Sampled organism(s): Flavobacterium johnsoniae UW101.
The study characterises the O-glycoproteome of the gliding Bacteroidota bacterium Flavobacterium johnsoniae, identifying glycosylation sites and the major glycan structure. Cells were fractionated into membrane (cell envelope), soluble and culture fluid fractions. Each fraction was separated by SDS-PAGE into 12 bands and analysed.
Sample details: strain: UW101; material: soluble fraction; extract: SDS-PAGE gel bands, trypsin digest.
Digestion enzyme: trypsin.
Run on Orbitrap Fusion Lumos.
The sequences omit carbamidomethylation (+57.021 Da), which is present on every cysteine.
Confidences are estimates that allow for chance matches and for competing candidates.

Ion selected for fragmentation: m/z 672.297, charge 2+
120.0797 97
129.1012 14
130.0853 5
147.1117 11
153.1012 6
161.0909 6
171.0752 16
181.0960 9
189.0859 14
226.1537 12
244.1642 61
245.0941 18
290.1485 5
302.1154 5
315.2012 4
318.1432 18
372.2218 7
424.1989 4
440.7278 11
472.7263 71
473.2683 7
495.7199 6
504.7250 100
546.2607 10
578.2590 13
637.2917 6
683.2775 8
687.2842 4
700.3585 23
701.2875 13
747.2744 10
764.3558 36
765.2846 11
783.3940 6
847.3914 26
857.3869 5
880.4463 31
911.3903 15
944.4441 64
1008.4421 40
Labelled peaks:
120.08 Imm-F
129.10 y1-H2O
130.09 y1-NH3
147.11 y1
161.09 a2
171.08 b2-H2O
189.09 b2
226.15 y2-H2O
244.16 y2
245.09 internal PM[Oxidation]
302.12 internal PM[Oxidation]G
315.20 y3
318.14 b3-H2O
372.22 y4
472.73 y10-CH4SO++
473.27 y5
495.72 y10-H2O++
504.73 y10++
546.26 y11-CH4SO++
578.26 y11++
700.36 y8-CH4SO
764.36 y8
847.39 y9-CH4SO
911.39 y9
944.44 y10-CH4SO
1008.44 y10
ID: STFPM[Oxidation]GSM[Oxidation]TGAPK (prob. 99%)
PTMs: oxidation on M5 and oxidation on M8 | Molecular formula: C56H90N14O20S2 | Calculated mass: 1342.5897 Da | Intensity explained: 84% | Bond coverage: 9 of 12 | From protein: Anthranilate synthase component I and chorismate binding protein (Fjoh_2137, A5FI14) | Position in protein: 334-346 | Precursor neutral mass: 1342.579 Da | Order not fixed by the main ion series: S1-T2, G6-M8